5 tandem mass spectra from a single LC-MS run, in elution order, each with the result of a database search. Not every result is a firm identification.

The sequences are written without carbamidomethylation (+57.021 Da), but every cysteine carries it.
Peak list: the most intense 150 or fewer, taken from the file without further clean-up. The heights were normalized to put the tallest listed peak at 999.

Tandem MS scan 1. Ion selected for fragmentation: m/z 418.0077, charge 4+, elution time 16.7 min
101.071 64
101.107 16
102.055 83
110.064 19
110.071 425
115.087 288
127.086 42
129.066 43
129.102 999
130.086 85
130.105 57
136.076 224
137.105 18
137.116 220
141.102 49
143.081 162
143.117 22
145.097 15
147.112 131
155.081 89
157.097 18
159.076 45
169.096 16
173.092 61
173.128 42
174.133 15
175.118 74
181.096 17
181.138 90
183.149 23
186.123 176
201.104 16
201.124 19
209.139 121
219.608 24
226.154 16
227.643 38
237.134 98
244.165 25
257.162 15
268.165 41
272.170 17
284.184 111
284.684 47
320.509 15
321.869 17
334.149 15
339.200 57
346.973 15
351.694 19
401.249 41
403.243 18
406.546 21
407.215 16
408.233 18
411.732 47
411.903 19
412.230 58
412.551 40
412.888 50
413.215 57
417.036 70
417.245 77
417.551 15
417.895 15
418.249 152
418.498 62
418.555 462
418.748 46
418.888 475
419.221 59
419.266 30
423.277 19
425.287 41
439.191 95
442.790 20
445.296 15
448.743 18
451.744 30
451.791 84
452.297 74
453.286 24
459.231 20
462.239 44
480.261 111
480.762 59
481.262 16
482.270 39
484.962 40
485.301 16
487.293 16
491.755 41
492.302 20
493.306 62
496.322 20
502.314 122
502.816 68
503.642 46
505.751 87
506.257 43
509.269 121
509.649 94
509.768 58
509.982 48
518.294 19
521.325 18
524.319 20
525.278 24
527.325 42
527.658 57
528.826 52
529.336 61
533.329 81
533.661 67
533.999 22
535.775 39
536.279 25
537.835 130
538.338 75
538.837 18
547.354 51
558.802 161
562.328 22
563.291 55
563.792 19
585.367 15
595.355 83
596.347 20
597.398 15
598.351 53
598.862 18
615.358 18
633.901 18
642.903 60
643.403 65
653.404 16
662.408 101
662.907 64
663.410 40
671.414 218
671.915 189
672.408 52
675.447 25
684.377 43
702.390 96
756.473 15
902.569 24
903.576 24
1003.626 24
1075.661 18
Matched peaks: 147.112 y1, 547.354 y5, 675.447 y6, 423.277 y8^2+, 902.569 y9, 451.791 y9^2+, 1003.626 y10, 502.314 y10^2+, 537.835 y11^2+, 642.903 y13^2+, 671.414 y14^2+, 509.649 y16^3+, 533.329 y17^3+, 143.081 b2, 482.270 b6, 595.355 b7, 129.102 y1-18, 130.086 y1-17, 401.249 y4-18, 442.790 y9-18^2+, 493.306 y10-18^2+, 528.826 y11-18^2+, 585.367 y12-18^2+, 633.901 y13-18^2+, 662.408 y14-18^2+, 115.087 a2, 257.162 internal AGK, 268.165 internal GPL, 339.200 internal GPLA, 101.107 K immonium, 130.105 y1-18 iso1, 502.816 y10^2+ iso1, 509.982 y16^3+ iso1, 533.661 y17^3+ iso1, 533.999 y17^3+ iso2, 538.338 y11^2+ iso1, 538.837 y11^2+ iso2, 643.403 y13^2+ iso1, 662.907 y14-18^2+ iso1, 663.410 y14-18^2+ iso2, 671.915 y14^2+ iso1, 903.576 y9 iso1
Assignment: AAGKGPLATGGIKKSGKK - 99%
Bonds covered: 12 of 17
Probable co-eluting peptide: HVDSLSQRSPK (3+, m/z 418.56): 237.134 b2, 244.165 y2, 439.191 b4, 487.293 y4, 615.358 y5, 702.390 y6

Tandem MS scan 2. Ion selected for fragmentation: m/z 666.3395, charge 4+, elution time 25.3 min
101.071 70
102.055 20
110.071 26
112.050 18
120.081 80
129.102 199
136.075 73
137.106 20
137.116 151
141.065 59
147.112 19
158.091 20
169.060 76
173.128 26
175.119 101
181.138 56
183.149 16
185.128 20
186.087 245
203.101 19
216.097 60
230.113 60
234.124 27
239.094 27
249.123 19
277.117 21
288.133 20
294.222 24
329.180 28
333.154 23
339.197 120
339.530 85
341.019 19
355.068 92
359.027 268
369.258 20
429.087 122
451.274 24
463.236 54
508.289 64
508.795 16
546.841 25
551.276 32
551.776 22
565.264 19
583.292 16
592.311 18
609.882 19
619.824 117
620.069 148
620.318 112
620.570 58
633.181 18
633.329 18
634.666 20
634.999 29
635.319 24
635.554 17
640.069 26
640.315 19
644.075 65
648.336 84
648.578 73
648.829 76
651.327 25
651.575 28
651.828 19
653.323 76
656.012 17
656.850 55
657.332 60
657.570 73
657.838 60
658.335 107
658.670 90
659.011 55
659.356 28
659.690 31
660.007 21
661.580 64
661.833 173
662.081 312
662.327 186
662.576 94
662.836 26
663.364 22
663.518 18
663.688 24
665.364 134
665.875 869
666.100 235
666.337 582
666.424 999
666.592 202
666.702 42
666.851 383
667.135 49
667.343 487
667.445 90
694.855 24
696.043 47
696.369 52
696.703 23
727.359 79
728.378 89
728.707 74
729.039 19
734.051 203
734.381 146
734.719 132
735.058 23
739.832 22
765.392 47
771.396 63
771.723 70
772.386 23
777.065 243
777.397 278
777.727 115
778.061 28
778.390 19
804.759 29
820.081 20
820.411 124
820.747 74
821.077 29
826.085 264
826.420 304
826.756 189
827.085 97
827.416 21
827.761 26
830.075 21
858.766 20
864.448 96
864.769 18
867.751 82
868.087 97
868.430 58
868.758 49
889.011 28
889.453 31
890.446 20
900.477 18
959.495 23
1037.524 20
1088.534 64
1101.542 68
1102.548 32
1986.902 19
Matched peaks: 175.119 y1, 508.289 y8^2+, 339.197 y8^3+, 463.236 y11^3+, 634.666 y15^3+, 658.335 y16^3+, 696.043 y17^3+, 734.051 y18^3+, 777.065 y19^3+, 826.085 y20^3+, 186.087 b2, 333.154 b3, 169.060 b2-17, 158.091 a2, 661.580 p-18^4+, 661.833 p-17^4+, 329.180 internal AKE, 101.071 Q immonium, 102.055 E immonium, 120.081 F immonium, 339.530 y8^3+ iso1, 508.795 y8^2+ iso1, 634.999 y15^3+ iso1, 658.670 y16^3+ iso1, 662.081 p-17^4+ iso1, 662.327 p-17^4+ iso2, 662.576 p-17^4+ iso3, 734.381 y18^3+ iso1, 734.719 y18^3+ iso2, 735.058 y18^3+ iso3, 777.397 y19^3+ iso1, 777.727 y19^3+ iso2, 778.061 y19^3+ iso3, 826.420 y20^3+ iso1, 826.756 y20^3+ iso2, 827.085 y20^3+ iso3
Assignment: ANFENLAKEKEQEDRRKAEAER isolated at M+1 - 90%
Bonds covered: 9 of 21

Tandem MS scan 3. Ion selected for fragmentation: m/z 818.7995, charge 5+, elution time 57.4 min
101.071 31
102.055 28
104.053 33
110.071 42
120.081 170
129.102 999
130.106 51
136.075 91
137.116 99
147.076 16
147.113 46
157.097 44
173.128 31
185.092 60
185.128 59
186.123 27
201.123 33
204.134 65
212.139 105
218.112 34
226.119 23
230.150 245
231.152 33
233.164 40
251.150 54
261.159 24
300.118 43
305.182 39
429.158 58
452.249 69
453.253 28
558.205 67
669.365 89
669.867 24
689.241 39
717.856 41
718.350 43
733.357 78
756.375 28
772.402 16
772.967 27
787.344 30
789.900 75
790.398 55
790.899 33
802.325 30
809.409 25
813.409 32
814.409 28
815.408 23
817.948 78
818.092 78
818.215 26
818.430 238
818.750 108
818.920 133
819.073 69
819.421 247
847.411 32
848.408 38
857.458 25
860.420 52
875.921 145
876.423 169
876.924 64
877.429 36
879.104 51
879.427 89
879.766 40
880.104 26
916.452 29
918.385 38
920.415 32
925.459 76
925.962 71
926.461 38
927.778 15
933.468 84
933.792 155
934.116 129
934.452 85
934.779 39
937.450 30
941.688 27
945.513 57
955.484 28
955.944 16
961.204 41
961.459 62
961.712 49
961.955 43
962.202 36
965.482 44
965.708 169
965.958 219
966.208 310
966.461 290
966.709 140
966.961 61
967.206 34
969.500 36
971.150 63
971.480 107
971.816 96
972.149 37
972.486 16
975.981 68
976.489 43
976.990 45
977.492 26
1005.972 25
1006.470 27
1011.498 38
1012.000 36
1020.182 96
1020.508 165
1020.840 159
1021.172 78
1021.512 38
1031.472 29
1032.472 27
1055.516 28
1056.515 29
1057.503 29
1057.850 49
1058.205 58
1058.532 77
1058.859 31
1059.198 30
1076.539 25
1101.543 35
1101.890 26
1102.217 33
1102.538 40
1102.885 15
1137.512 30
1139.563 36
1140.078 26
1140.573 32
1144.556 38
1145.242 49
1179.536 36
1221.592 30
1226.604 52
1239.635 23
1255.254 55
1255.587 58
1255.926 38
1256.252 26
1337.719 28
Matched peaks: 147.113 y1, 204.134 y2, 305.182 y3, 452.249 y4, 965.482 y9, 733.357 y13^2+, 789.900 y14^2+, 847.411 y15^2+, 875.921 y16^2+, 925.459 y17^2+, 975.981 y18^2+, 1011.498 y19^2+, 879.104 y24^3+, 971.150 y26^3+, 1020.182 y27^3+, 1101.543 y29^3+, 1144.556 y30^3+, 230.150 b2, 787.344 b7, 918.385 b8, 1031.472 b9, 129.102 y1-18, 186.123 y2-18, 218.112 y4-17^2+, 916.452 y17-18^2+, 212.139 b2-18, 961.459 b16-18^2+, 300.118 internal PSD, 429.158 internal PSDE, 558.205 internal PSDEE, 689.241 internal PSDEEM, 101.071 Q immonium, 102.055 E immonium, 104.053 M immonium, 110.071 H immonium, 120.081 F immonium, 136.075 Y immonium, 130.106 y1-18 iso1, 231.152 b2 iso1, 453.253 y4 iso1, 790.398 y14^2+ iso1, 790.899 y14^2+ iso2, 876.423 y16^2+ iso1, 876.924 y16^2+ iso2, 877.429 y16^2+ iso3, 925.962 y17^2+ iso1, 926.461 y17^2+ iso2, 961.955 b16-18^2+ iso1, 971.480 y26^3+ iso1, 971.816 y26^3+ iso2, 972.149 y26^3+ iso3, 976.489 y18^2+ iso1, 976.990 y18^2+ iso2, 977.492 y18^2+ iso3, 1012.000 y19^2+ iso1, 1020.508 y27^3+ iso1, 1020.840 y27^3+ iso2, 1021.172 y27^3+ iso3, 1032.472 b9 iso1
Assignment: TKPSDEEMLFIYGHYKQATVGDINTERPGMLDFTGK isolated at M+1 - 85%; or other - 15%
Bonds covered: 19 of 35

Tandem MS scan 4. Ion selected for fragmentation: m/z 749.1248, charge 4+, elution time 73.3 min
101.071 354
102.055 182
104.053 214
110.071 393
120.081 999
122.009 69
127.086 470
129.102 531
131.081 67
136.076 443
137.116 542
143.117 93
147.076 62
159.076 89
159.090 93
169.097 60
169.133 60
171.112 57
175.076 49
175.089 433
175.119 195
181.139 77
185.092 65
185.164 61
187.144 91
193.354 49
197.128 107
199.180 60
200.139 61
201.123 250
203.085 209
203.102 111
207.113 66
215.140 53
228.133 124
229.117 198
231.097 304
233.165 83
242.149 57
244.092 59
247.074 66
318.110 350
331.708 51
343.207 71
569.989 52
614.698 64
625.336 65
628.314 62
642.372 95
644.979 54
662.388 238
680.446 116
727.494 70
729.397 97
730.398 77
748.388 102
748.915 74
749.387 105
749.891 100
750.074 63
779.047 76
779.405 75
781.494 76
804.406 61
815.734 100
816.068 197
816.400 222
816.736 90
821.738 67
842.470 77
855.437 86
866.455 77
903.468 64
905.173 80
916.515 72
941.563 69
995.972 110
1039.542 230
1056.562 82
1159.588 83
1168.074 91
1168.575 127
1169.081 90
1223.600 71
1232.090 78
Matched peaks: 175.119 y1, 343.207 y3, 642.372 y5, 729.397 y6, 866.455 y7, 1168.074 y18^2+, 779.047 y18^3+, 1232.090 y19^2+, 821.738 y19^3+, 203.085 b2, 318.110 b3, 625.336 y5-17, 1159.588 y18-17^2+, 1223.600 y19-17^2+, 175.089 a2, 101.071 Q immonium, 102.055 E immonium, 104.053 M immonium, 110.071 H immonium, 120.081 F immonium, 136.076 Y immonium, 159.090 W immonium, 730.398 y6 iso1, 1168.575 y18^2+ iso1, 1169.081 y18^2+ iso2
Assignment: AMDLVQEEFLQRLDFYQHSWLPAR isolated at M+1 - 90%
Bonds covered: 9 of 23

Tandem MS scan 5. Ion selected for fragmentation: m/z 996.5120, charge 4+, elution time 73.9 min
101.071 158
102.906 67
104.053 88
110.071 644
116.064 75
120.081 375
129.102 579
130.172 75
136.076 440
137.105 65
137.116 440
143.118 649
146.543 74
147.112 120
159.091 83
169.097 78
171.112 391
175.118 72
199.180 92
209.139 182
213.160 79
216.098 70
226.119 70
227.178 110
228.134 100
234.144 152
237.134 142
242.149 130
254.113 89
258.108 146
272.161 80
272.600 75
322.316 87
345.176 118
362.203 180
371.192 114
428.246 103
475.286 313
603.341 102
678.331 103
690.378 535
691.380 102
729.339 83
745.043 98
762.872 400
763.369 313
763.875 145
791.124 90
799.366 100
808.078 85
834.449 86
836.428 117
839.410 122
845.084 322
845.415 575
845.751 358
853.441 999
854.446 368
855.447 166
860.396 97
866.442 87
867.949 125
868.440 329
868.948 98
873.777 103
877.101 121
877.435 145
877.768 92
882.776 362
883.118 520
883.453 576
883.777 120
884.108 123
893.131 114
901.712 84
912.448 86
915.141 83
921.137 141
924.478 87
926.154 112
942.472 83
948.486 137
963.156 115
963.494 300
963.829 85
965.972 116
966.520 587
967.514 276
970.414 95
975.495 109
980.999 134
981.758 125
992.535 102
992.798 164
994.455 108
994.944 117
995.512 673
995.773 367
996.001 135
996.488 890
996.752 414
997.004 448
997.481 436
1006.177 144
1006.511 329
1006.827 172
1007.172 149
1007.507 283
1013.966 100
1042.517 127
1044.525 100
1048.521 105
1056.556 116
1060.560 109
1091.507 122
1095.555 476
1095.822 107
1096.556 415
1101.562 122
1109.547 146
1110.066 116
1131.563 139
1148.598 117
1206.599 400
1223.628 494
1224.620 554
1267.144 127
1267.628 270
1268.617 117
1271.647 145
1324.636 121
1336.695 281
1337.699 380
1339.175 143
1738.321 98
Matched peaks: 147.112 y1, 234.144 y2, 362.203 y3, 475.286 y4, 603.341 y5, 690.378 y6, 853.441 y7, 966.520 y8, 1095.555 y9, 1223.628 y10, 1336.695 y11, 171.112 b2, 272.161 b3, 428.246 b5, 762.872 b14^2+, 867.949 b16^2+, 1267.144 b23^2+, 845.084 b23^3+, 882.776 b24^3+, 963.156 b26^3+, 1006.177 b27^3+, 129.102 y1-18, 345.176 y3-17, 836.428 y7-17, 1206.599 y10-17, 143.118 a2, 216.098 internal SQ, 242.149 internal QI, 258.108 internal EQ, 371.192 internal EQI, 101.071 Q immonium, 104.053 M immonium, 110.071 H immonium, 136.076 Y immonium, 159.091 W immonium, 691.380 y6 iso1, 763.369 b14^2+ iso1, 763.875 b14^2+ iso2, 845.415 b23^3+ iso1, 845.751 b23^3+ iso2, 854.446 y7 iso1, 855.447 y7 iso2, 883.118 b24^3+ iso1, 883.453 b24^3+ iso2, 963.494 b26^3+ iso1, 963.829 b26^3+ iso2, 1006.511 b27^3+ iso1, 1096.556 y9 iso1, 1337.699 y11 iso1
Assignment: GITGVEDKESWHGKPLPKNMAEQIIQEIYSQIQSK isolated at M+1 - 45%; or GITGVEDKESWHGKPLPKN[Deamidated]MAEQIIQEIYSQIQSK - 25%; or GITGVEDKESWHGKPLPKNMAEQ[Deamidated]IIQEIYSQIQSK - 10%; or GITGVEDKESWHGKPLPKNMAEQIIQ[Deamidated]EIYSQIQSK - 10%

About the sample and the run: Derived from Homo sapiens. Recorded for this sample: material: cell lysate; method: SILAC, Q Exactive; silac pair: MCF-10A vs MCF-7. Proteins were proteolysed with trypsin. Which fragmentation method? HCD.